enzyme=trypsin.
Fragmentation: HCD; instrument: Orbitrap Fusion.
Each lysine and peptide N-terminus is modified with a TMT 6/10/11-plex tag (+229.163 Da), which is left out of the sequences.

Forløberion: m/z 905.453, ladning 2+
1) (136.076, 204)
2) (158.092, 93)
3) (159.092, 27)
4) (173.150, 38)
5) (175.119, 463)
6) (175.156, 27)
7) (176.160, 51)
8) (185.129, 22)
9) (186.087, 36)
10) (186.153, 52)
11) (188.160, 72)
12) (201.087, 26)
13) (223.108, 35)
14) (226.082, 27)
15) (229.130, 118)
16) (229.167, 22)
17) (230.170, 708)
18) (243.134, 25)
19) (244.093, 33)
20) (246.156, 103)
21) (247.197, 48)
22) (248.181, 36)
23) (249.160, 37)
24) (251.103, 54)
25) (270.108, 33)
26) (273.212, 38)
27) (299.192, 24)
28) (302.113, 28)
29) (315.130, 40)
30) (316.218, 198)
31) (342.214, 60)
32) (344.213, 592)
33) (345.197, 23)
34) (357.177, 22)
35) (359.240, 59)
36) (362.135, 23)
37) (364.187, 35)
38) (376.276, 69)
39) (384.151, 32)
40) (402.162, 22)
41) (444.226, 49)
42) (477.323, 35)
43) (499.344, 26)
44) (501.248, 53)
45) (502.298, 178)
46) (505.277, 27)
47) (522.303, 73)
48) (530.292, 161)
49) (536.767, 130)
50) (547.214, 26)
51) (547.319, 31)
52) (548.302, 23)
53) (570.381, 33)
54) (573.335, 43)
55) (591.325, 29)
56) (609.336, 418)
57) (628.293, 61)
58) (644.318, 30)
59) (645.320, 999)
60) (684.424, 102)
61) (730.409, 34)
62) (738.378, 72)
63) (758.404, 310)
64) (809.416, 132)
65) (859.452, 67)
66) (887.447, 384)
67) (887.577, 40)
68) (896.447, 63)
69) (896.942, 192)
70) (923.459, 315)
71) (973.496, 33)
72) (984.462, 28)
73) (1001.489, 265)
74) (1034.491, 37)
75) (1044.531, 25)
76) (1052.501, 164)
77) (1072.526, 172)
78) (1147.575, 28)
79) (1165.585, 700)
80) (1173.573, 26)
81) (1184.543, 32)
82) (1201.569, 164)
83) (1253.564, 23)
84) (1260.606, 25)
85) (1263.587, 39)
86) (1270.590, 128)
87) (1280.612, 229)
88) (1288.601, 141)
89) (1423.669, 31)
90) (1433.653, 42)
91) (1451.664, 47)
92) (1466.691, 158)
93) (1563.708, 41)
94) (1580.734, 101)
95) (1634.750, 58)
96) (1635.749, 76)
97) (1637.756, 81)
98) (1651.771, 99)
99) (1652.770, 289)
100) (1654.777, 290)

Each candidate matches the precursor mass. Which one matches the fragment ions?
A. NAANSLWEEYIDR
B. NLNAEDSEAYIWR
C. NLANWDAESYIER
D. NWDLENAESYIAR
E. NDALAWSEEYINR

D
Looking at matched b and y ions, we get 3 for A, 5 for B, 3 for C, 22 for D and 4 for E.

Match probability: 99%
Peak assignments:
mz,ion
645.320,b3
230.170,tag ion
1165.585,y10
344.213,b1
175.119,y1
609.336,y5
887.447,b5
923.459,y8
758.404,b4
1001.489,b6
1280.612,y11
136.076,imm. Y
316.218,a1
896.942,precursor-NH3(2+)
502.298,a2
1072.526,b7
1052.501,y9
1201.569,b8
530.292,b2
1466.691,y12
1288.601,b9
809.416,y7
1270.590,b9-H2O
229.130,y2-NH3
246.156,y2
158.092,y1-NH3
522.303,y4
738.378,y6
859.452,a5
896.447,precursor-H2O(2+)
628.293,b3-NH3
342.214,y3-NH3
359.240,y3
251.103,internal-SY
1451.664,b10
1433.653,b10-H2O
315.130,internal-ENA
1263.587,y11-NH3
1034.491,y9-H2O
186.087,internal-NA
364.187,internal-SYI
223.108,internal-SY-CO
730.409,a4
244.093,internal-EN
973.496,a6
1184.543,b8-NH3
1423.669,a10
591.325,y5-H2O
984.462,b6-NH3
1147.575,y10-H2O
302.113,internal-WD
505.277,y4-NH3
226.082,internal-EN-H2O
159.092,imm. W
201.087,internal-AE
1173.573,a8
1044.531,a7
1260.606,a9
243.134,internal-LE
357.177,internal-LEN
185.129,internal-IA
402.162,internal-NAES
Likely co-fragmented peptide: VVAANPIGESEPTESDPVTITK [z=3] - y1 376.276, y2 477.323, b3 499.344, b4 570.381, b5 684.424, y6 887.577